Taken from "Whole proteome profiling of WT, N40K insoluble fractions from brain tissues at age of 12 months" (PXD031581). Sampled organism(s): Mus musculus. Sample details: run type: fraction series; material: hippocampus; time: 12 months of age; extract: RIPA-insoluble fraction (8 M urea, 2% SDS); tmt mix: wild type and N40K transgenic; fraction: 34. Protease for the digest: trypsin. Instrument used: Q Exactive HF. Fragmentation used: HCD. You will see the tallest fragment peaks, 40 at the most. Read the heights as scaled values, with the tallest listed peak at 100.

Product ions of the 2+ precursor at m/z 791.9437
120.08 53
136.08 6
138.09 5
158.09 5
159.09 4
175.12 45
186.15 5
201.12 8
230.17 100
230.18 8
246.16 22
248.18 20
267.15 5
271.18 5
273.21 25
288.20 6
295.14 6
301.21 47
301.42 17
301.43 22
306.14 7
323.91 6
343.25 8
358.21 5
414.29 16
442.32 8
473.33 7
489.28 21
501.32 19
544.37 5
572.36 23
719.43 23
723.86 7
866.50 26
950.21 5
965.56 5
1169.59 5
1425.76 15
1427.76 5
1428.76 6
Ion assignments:
- y1, 175.12
- y2, 288.20
- y4, 489.28
- y10, 1169.59
- b1, 301.21
- b2, 414.29
- b3, 501.32
- b4, 572.36
- b5, 719.43
- b6, 866.50
- b7, 965.56
- y1-17, 158.09
- y2-17, 271.18
- y3-17, 358.21
- a1, 273.21
- a3, 473.33
- a4, 544.37
- int LS, 201.12
- int FF-28, 267.15
- int FF, 295.14
- int SAF, 306.14
- Imm-F, 120.08
- whole tag, 230.17
Possible sequences:
1. (tmt)-ALSAFFVENSLR - confident, 99%
Error: +0.7 ppm | Share of listed intensity explained: 73% | Bonds covered: 10 of 11 | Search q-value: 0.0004 | Taxon: Mus musculus | Measured neutral mass: 1581.873 Da | Residues whose order the peaks leave open: N9-S10